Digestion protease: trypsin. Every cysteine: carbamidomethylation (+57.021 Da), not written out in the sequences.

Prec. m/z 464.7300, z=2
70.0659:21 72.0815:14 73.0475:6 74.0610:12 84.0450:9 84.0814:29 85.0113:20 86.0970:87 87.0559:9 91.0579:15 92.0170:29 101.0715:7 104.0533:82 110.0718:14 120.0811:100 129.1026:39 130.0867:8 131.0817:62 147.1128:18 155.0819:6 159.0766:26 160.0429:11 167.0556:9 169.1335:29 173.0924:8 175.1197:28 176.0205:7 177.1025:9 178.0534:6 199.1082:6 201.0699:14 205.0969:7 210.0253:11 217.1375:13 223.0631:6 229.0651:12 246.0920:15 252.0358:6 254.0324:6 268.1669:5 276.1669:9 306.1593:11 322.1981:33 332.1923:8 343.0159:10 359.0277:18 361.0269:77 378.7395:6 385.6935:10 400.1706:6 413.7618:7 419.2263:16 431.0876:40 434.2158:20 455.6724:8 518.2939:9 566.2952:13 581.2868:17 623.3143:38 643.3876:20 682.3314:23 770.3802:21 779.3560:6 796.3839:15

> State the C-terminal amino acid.
Lysine (K).

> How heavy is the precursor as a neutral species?
927.445 Da, from (m/z − 1.00728) × 2.

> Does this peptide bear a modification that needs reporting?
The answer is no.

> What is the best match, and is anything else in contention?
SAFGFSGQK
Chance of being right: 99%

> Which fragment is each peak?
120.0811 (imm(F)), 131.0817 (a2+), 129.1026 (y1-H2O+), 623.3143 (y6+), 84.0814 (imm(K-NH3)), 159.0766 (b2+), 770.3802 (y7+), 147.1128 (y1+), 419.2263 (y4+), 566.2952 (y5+), 385.6935 (y7++), 84.0450 (imm(Q-NH3)), 130.0867 (y1-NH3+), 332.1923 (y3+), 101.0715 (imm(Q))

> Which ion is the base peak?
For m/z 120.0811, the assignment is imm(F): the immonium ion of phenylalanine.

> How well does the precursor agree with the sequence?
The deviation from the calculated m/z of 464.7298 is +0.4 ppm.